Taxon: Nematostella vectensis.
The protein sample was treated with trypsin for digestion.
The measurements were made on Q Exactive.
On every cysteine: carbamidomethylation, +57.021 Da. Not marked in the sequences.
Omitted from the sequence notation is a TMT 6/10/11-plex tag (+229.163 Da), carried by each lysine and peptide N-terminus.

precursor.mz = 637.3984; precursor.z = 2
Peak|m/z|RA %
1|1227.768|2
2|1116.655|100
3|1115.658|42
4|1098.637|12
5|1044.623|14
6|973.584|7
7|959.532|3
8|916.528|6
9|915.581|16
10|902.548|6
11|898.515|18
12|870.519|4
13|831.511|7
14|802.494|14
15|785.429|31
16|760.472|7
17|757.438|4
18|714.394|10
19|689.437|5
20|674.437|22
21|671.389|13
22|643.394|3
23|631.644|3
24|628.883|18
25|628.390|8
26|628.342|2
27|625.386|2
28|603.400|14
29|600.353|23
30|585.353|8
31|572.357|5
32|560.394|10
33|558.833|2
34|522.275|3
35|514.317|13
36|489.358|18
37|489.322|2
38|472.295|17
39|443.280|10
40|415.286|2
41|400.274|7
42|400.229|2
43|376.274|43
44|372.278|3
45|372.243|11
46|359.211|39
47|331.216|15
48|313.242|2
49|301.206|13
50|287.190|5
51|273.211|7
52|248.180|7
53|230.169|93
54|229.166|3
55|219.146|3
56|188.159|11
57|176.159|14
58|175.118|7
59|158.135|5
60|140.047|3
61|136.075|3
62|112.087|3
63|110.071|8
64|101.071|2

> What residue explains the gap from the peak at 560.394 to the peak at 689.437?
The difference is 129.043, which corresponds to glutamate (E), residue mass 129.043.

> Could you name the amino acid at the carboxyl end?
Lysine, K.

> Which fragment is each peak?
{"376.27": "y1 +K", "489.36": "y2 +L", "560.39": "y3 +A", "689.44": "y4 +E", "760.47": "y5 +A", "831.51": "y6 +A", "902.55": "y7 +A", "973.58": "y8 +A", "301.21": "b1 +A", "372.24": "b2 +A", "443.28": "b3 +A", "514.32": "b4 +A", "585.35": "b5 +A", "714.39": "b6 +E", "785.43": "b7 +A", "898.52": "b8 +L", "273.21": "a1", "415.29": "a3", "757.44": "a7", "870.52": "a8", "628.39": "parent-H2O 2+", "628.88": "parent-NH3 2+", "230.17": "intact tag"}

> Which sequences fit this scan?
AAAAAEALK
Conf.: 99%
Other candidates: none found

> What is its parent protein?
Ubiquitin-like modifier-activating enzyme ATG7 (NEMVEDRAFT_v1g30771, A7RFZ1), residues 415 to 423.

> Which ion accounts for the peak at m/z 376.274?
m/z 376.274 is due to y1, that is, the last residue (K), charge 1+.

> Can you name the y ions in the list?
y1, y2, y3, y4, y5, y6, y7 and y8.

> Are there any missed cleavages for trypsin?
The peptide contains none.